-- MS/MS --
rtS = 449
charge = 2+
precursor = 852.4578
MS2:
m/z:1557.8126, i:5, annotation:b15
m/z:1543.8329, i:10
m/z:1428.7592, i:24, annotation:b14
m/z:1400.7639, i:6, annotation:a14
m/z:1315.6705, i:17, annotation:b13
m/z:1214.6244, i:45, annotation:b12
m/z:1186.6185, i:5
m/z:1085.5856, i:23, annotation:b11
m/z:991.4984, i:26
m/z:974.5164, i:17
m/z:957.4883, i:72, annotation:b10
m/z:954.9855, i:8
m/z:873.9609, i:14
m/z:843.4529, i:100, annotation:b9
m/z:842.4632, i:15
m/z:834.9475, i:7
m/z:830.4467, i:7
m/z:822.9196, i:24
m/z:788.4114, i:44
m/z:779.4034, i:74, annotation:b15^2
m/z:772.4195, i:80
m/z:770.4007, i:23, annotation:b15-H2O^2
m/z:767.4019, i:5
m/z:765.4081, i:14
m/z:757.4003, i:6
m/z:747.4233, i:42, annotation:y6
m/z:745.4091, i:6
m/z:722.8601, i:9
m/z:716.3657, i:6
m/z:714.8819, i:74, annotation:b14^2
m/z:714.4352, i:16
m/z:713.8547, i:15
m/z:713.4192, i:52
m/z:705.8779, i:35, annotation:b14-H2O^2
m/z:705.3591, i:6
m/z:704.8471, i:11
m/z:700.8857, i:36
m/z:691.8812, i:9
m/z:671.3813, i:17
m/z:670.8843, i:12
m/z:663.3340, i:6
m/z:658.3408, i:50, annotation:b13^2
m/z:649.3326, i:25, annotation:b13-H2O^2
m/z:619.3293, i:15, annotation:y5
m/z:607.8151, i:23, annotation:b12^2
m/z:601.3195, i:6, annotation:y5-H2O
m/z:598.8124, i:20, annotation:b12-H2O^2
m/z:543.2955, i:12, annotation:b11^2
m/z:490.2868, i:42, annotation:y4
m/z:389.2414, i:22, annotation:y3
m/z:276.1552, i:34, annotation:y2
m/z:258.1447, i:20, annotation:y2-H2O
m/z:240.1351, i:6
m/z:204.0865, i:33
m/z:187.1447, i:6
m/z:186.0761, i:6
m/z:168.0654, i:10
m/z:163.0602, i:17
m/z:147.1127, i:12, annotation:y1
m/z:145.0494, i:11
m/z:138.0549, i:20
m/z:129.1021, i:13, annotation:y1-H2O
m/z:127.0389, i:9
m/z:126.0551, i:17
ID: LASLNSTVGNKETLEK - highly likely, 90%
Chemical formula: C72H126N20O27 | Calculated monoisotopic mass: 1702.9101 Da | Bond coverage: 7 of 15 | Neutral mass: 1702.901 Da

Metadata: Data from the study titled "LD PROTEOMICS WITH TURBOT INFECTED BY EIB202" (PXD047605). The sample is from Scophthalmus maximus. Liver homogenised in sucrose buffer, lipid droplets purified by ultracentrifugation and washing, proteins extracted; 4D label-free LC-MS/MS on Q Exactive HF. Recorded for this sample: material: liver lipid droplets; time: 48 hours post-injection; treatment: PBS injection (control). Proteolytic enzyme: trypsin. The instrument was Q Exactive HF, and the fragmentation method was HCD.